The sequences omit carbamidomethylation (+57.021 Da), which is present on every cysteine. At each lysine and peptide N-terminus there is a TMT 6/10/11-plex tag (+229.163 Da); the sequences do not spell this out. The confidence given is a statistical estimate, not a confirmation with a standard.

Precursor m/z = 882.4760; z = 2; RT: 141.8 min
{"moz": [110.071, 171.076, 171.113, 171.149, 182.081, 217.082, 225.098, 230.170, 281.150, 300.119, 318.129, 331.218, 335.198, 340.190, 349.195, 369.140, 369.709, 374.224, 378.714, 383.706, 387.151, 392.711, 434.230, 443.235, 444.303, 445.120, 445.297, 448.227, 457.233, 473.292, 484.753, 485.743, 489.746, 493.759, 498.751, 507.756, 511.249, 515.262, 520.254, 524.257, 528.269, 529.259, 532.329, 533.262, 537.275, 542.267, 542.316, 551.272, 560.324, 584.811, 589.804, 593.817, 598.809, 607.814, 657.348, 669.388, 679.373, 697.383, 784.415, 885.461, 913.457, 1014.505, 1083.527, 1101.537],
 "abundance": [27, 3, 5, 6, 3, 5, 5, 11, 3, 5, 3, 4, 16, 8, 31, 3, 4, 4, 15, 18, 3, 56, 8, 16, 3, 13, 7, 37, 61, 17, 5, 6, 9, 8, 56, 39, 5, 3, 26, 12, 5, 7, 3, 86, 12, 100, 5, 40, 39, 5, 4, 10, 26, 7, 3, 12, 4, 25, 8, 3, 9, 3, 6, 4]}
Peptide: SGVSHSETSLVAVVY
Posterior probability: 99%
Mods: only the fixed ones | Calculated monoisotopic mass: 1762.9304 Da | Protein match: Mucin-6 (MUC6, Q6W4X9) | Position in protein: 442-456 | Measured neutral mass: 1762.937 Da | Residues whose order the peaks leave open: S1-G2, A12-V13
Fragment assignments:
182.08 → y1
281.15 → y2
374.22 → b2
473.29 → b3
560.32 → b4
697.38 → b5
784.42 → b6
913.46 → b7
457.23 → b7²⁺
1014.51 → b8
507.76 → b8²⁺
1101.54 → b9
551.27 → b9²⁺
607.81 → b10²⁺
657.35 → b11²⁺
542.32 → b4-H2O
679.37 → b5-H2O
448.23 → b7-H2O²⁺
498.75 → b8-H2O²⁺
1083.53 → b9-H2O
542.27 → b9-H2O²⁺
598.81 → b10-H2O²⁺
445.30 → a3
532.33 → a4
669.39 → a5
885.46 → a7
171.11 → VA internal
217.08 → SE internal
225.10 → SH internal
300.12 → SET-H2O internal
318.13 → SET internal
110.07 → imm H
230.17 → whole tag

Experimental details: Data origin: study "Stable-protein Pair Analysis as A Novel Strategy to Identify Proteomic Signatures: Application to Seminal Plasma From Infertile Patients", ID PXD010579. Sample: Homo sapiens. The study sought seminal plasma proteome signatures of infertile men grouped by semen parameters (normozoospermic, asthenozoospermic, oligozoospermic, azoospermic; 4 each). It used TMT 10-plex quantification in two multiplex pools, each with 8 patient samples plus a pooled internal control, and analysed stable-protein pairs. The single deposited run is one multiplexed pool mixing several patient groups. Experimental condition: material: seminal plasma. Proteins were digested with trypsin. Mass spectrometer: LTQ Orbitrap Velos. Fragmentation method: HCD.